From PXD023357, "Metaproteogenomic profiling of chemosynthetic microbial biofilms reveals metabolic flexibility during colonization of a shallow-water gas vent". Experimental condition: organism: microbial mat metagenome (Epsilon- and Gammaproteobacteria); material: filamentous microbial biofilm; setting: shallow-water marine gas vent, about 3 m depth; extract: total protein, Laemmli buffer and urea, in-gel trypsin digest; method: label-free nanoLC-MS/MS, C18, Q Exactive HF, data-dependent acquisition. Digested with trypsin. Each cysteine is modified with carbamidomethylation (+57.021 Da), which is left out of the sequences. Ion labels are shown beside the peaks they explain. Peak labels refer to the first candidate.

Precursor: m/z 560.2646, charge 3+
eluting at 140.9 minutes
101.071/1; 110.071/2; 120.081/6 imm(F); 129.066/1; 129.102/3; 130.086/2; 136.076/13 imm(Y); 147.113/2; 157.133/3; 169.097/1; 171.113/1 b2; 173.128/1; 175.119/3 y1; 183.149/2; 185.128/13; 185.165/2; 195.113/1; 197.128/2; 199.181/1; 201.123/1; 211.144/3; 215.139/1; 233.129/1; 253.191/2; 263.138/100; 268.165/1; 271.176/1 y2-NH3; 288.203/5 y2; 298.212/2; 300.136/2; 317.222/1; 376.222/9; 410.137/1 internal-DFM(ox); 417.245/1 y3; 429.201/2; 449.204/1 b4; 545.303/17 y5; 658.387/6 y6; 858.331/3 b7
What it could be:
1. IGYDFM(ox)DYLGAELR | 50%
2. LGYDFM(ox)DYLGAELR | 50%
These differ only by I and L, which have the same mass.
Neutral mass: 1677.772 Da